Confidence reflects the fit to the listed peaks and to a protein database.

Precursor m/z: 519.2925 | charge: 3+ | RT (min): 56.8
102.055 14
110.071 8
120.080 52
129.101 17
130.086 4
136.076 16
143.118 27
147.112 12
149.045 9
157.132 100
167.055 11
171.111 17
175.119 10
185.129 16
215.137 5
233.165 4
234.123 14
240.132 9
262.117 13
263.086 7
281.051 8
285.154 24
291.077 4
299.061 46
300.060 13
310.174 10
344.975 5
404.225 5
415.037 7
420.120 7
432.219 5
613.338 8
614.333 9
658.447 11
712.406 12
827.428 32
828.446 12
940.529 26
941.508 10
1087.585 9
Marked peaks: 147.112 y1, 613.338 y4, 712.406 y5, 827.428 y6, 940.529 y7, 1087.585 y8, 185.129 b2, 129.101 y1-H2O, 130.086 y1-NH3, 157.132 a2, 143.118 internal-IG-CO, 171.111 internal-IG, 234.123 internal-NF-CO, 262.117 internal-NF, 285.154 internal-GLN, 432.219 internal-GLNF, 120.080 imm. F, 136.076 imm. Y
Hits:
  AIGLNFIDVYFRK 99%
PTMs: none | Calculated monoisotopic mass: 1554.8558 Da | Precursor error: -0.1 ppm | Bonds covered: 7 of 12 | Order not shown by the fragments: A1-I2, G3-N5, Y10-R12

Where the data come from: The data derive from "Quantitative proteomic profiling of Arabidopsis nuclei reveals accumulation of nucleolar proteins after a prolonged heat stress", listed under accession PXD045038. Species sampled: Arabidopsis thaliana. Percoll-gradient nuclei isolation from seedlings; nuclear proteins stacked in SDS-PAGE gel, in-gel trypsin digestion; nanoAcquity nanoLC coupled to Q Exactive Plus, data-dependent acquisition, label-free XIC quantification (Proline). The sample: strain: Col-0; material: seedling nuclei; time: 15-day-old seedlings; medium: MS medium with 1% sucrose; extract: nuclear protein extract. The protease here was trypsin. These spectra were measured on Q Exactive Plus.